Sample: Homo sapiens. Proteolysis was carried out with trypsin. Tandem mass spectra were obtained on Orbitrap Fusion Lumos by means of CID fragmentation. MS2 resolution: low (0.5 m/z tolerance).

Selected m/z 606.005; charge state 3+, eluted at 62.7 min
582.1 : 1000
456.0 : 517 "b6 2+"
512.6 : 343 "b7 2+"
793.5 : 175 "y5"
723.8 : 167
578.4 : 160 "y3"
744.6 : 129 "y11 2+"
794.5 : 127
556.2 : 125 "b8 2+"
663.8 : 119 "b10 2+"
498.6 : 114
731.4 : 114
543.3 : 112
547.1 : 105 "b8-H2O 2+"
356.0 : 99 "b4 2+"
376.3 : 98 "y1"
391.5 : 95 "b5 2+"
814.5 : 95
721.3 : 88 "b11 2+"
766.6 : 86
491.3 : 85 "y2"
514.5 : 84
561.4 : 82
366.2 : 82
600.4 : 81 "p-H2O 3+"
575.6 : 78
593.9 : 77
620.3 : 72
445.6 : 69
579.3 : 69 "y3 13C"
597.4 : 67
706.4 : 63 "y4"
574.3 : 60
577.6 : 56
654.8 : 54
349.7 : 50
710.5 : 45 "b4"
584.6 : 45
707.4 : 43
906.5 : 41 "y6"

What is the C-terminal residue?
Lysine, K.

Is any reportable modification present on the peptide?
Yes. Modification(s): a TMT 6/10/11-plex tag on the N-terminus and a TMT 6/10/11-plex tag on K12.

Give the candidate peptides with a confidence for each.
[TMT6plex]-VFPHAEISQSDK[TMT6plex] [very high, 99%]

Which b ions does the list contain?
b4, b5, b6, b7, b8, b10 and b11.

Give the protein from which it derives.
ATPase family AAA domain-containing protein 2B (ATAD2B, Q9ULI0), residues 697 to 708.